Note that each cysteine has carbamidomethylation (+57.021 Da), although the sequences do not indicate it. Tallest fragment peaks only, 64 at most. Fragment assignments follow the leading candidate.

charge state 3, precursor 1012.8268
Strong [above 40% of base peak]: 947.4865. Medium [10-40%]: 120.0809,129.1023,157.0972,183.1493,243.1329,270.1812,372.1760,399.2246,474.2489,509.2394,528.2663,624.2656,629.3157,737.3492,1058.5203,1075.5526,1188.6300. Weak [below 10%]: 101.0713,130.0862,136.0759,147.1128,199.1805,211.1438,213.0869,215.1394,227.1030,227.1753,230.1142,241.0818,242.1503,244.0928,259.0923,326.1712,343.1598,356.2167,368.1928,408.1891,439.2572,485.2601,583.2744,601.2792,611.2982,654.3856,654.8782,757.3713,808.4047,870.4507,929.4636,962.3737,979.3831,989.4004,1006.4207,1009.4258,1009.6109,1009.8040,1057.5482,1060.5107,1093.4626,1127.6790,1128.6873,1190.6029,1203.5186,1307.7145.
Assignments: imm. Q 101.07, imm. F 120.08, a1 129.10, y1-NH3 130.09, y1 147.11, b1 157.10, int(PI-CO) 183.15, int(LL-CO) 199.18, int(PI) 211.14, int(LE-CO) 215.14, int(LL) 227.18, int(TQ) 230.11, int(EE-H2O) 241.08, int(QL) 242.15, int(LE) 243.13, int(NE) 244.09, int(EE) 259.09, b2 270.18, int(DNL) 343.16, int(LEE) 372.18, b3 399.22, y3 408.19, int(PIID) 439.26, y8^2 474.25, y4 509.24, b4 528.27, b5-H2O 611.30, y5 624.27, b5 629.32, y6 737.35, b6 757.37, b7 870.45, y8 947.49, y9-NH3 1058.52, y9 1075.55, y10 1188.63
Sequence: (carb)-LLEETQLDMNEFDNLLQPIIDTCTK [0.99]
Modified residues: carbamylation on the N-terminus | Molecular formula: C130H210N32O47S2 | Matched intensity: 79% | Bonds covered: 15 of 24 | Protein match: Calcium homeostasis endoplasmic reticulum protein (CHERP, Q8IWX8) | Location: 146-170 | Stretches of unproven order: D8-L15, P18-I19, C23-T24

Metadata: Organism of origin: Homo sapiens. Recorded for this sample: material: cell line; strain: KURAMOCHI. Digestion: trypsin. Fragmentation | HCD.